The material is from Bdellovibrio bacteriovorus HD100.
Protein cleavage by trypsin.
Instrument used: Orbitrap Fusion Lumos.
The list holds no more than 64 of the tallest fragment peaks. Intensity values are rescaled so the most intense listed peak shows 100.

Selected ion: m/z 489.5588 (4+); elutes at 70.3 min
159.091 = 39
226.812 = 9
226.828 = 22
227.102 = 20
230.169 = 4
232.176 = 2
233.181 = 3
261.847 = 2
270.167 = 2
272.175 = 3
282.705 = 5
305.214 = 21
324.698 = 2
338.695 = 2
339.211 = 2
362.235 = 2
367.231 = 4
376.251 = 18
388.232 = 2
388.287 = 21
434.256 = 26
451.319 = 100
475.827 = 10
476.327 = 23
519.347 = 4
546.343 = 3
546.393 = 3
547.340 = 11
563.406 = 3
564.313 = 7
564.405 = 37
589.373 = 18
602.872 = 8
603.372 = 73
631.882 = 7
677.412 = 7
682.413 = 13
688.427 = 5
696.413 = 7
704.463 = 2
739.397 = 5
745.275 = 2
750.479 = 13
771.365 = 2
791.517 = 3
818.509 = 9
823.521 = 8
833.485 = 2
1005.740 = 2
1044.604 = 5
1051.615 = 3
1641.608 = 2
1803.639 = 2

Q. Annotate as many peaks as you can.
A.
mz,ion
159.091,imm. W
227.102,internal PE
282.705,y2++
305.214,intact tag
367.231,y3-NH3++
434.256,b1
451.319,y1
519.347,a2
546.393,y2-H2O
547.340,b2
564.405,y2
603.372,b5++
696.413,b6++
750.479,y3

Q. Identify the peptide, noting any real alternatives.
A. [TMTpro]-EIK[TMTpro]PEWLK[TMTpro], 98%

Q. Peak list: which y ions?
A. y1, y2 and y3.

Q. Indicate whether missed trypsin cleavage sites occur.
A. There are none.

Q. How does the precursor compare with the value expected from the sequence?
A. By calculation the m/z is 489.5591, which means an error of -0.6 ppm.